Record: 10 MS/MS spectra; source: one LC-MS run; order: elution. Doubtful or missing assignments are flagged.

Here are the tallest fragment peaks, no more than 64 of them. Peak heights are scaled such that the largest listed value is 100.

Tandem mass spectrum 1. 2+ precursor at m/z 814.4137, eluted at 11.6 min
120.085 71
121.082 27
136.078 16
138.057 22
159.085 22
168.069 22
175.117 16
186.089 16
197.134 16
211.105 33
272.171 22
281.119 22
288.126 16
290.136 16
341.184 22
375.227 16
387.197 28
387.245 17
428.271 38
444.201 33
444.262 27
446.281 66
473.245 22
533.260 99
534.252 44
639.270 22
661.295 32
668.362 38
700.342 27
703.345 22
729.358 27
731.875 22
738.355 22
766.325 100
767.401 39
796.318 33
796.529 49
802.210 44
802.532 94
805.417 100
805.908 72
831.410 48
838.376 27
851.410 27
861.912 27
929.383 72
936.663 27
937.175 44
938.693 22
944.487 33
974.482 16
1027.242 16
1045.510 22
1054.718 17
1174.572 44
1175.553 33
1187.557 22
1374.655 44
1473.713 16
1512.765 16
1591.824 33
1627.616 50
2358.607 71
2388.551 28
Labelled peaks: 175.117 -> y1; 974.482 -> y8; 1045.510 -> y9; 1174.572 -> y10; 1374.655 -> y12; 341.184 -> b4; 805.417 -> precursor-H2O^2; 805.908 -> precursor-NH3^2
Ranking:
- GPVSLEALEAELEDR | fair

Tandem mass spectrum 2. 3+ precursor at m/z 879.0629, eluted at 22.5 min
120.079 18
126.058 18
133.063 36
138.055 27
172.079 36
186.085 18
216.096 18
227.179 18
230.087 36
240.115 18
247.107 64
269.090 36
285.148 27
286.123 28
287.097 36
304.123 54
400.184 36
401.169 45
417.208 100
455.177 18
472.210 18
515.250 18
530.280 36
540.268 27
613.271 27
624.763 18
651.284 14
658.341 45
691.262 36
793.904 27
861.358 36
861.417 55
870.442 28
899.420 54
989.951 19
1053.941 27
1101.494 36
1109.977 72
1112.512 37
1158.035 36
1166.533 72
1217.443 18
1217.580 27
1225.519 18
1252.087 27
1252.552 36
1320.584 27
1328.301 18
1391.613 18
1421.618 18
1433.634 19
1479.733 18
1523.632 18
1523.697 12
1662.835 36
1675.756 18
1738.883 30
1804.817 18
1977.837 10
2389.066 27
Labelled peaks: none
Ranking: unassigned

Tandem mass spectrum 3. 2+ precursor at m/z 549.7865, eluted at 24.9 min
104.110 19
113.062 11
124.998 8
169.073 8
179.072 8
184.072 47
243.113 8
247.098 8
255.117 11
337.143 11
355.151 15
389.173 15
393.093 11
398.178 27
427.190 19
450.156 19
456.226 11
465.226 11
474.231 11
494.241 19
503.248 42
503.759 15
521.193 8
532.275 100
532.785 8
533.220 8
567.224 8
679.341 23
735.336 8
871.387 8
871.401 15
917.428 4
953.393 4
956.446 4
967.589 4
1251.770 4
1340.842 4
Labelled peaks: none
Ranking: unassigned

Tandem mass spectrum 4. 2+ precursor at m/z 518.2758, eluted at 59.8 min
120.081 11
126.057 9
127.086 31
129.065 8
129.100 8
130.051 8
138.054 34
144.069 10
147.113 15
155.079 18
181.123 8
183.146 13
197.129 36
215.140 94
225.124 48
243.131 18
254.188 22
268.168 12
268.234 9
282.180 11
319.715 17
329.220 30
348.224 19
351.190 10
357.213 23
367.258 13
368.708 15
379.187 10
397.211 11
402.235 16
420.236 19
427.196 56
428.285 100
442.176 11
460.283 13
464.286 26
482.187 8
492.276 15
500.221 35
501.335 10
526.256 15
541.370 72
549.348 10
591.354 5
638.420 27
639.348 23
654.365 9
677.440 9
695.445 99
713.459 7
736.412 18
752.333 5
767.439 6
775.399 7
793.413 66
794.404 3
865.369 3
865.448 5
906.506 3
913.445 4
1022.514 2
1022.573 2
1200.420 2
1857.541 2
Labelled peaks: 147.113 -> y1; 427.196 -> y3; 526.256 -> y4; 639.348 -> y5; 736.412 -> y6; 368.708 -> y6^2; 793.413 -> y7; 906.506 -> y8; 243.131 -> b2; 397.211 -> b4; 329.220 -> y3-H3PO4; 428.285 -> y4-H3PO4; 541.370 -> y5-H3PO4; 638.420 -> y6-H3PO4; 319.715 -> y6-H3PO4^2; 695.445 -> y7-H3PO4; 775.399 -> y7-H2O; 348.224 -> y7-H3PO4^2; 225.124 -> b2-H2O; 492.276 -> b5-H2O; 591.354 -> b6-H2O; 215.140 -> a2; 268.168 -> internal LGP
Ranking:
- ELGPLVS(ph)LK | good
Modified residues: phosphorylation on S7; Backbone bonds with an ion: 7 of 8; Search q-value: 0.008

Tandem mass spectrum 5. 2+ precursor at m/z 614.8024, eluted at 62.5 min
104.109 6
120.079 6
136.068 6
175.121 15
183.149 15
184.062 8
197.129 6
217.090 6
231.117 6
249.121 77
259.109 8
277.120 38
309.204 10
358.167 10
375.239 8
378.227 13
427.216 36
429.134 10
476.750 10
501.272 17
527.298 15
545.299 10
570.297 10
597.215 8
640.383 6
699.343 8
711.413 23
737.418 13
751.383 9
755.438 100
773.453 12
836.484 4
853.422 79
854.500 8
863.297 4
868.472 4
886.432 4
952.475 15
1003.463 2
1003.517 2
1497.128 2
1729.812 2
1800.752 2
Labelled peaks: 175.121 -> y1; 375.239 -> y3; 853.422 -> y7; 427.216 -> y7^2; 476.750 -> y8^2; 277.120 -> b2; 545.299 -> y5-H3PO4; 755.438 -> y7-H3PO4; 378.227 -> y7-H3PO4^2; 854.500 -> y8-H3PO4; 259.109 -> b2-H2O; 249.121 -> a2; 197.129 -> internal VP; 120.079 -> imm(F)
Ranking:
- EFVPLTS(ph)LSR | tentative
- EFVPLT(ph)SLSR | speculative

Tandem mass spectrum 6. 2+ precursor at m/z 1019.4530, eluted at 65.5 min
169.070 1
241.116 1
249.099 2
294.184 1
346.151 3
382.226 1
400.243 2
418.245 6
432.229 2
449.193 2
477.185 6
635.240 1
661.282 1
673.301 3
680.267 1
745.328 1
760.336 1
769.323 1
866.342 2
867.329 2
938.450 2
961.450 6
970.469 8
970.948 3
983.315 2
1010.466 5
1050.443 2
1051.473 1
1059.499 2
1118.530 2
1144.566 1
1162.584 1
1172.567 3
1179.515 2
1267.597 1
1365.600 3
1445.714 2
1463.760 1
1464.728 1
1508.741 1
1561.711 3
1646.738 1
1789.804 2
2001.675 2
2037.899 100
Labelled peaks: 294.184 -> y2; 635.240 -> y5; 866.342 -> y8; 1050.443 -> y10; 1179.515 -> y11; 1365.600 -> y13; 1561.711 -> y15; 1789.804 -> y17; 249.099 -> b2; 346.151 -> b3; 477.185 -> b4; 673.301 -> b6; 760.336 -> b7; 1059.499 -> b10; 1172.567 -> b11; 1267.597 -> y13-H3PO4; 1463.760 -> y15-H3PO4; 1646.738 -> b17-H3PO4; 449.193 -> a4; 970.469 -> precursor-H3PO4^2; 1010.466 -> precursor-H2O^2; 2037.899 -> precursor
Ranking:
- (pyro)-QHPMPVSVEAIGSSSSS(ph)FK | speculative
- (pyro)-QHPMPVSVEAIGSSS(ph)SSFK | speculative
- (pyro)-QHPMPVSVEAIGSSSS(ph)SFK | speculative

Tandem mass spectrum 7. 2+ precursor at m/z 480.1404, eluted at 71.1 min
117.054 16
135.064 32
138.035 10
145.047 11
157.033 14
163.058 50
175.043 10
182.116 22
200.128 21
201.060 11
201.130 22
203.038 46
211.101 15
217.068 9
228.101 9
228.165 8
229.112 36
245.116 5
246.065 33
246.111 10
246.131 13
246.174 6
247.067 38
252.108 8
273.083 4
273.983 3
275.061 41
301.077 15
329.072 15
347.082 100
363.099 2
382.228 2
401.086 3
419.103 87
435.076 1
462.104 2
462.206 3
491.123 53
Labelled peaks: none
Ranking: not identified

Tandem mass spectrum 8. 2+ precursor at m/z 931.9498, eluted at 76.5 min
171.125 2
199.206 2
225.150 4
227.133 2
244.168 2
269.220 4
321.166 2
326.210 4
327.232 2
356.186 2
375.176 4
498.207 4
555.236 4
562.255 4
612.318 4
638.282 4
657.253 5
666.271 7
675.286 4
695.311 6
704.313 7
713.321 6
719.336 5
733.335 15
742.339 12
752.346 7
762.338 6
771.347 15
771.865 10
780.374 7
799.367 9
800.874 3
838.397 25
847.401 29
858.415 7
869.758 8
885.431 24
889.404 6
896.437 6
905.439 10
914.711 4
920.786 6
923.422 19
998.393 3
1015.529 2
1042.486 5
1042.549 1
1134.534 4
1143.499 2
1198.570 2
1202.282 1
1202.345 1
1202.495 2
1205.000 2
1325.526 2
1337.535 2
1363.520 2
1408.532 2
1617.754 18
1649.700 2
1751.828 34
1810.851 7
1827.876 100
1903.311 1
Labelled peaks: none
Ranking: none found

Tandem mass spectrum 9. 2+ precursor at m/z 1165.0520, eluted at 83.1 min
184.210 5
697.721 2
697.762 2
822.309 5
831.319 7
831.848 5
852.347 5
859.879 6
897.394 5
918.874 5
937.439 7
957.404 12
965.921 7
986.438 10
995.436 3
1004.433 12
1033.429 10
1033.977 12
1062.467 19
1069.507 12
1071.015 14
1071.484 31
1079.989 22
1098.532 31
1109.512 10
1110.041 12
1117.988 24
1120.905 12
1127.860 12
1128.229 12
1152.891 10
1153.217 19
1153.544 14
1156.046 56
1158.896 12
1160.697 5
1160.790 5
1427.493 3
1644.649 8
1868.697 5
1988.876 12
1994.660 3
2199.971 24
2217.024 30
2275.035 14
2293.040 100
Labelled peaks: none
Ranking: none found

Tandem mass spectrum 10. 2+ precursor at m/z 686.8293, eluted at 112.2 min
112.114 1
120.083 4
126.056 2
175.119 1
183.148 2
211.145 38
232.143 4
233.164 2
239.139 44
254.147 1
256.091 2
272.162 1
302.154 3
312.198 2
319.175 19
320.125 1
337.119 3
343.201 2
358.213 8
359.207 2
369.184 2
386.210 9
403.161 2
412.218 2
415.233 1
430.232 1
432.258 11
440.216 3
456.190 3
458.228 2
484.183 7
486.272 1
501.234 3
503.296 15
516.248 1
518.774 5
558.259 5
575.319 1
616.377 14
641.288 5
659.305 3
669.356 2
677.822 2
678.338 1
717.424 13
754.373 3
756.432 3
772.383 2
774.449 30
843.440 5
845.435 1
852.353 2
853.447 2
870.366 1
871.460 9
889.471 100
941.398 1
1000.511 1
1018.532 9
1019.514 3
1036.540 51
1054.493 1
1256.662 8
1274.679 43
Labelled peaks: none
Ranking: unidentified

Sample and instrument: The study looks for phosphoproteins that act downstream of SnRK2 protein kinases in abscisic acid (ABA) signalling in the moss Physcomitrella patens. Phosphoproteomes of a SnRK2 quadruple knockout mutant were measured by label-free LC-MS/MS, presumably alongside wild type. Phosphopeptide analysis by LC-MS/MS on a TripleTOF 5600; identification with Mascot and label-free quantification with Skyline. The digesting enzyme was trypsin. Analysis was carried out on TripleTOF 5600.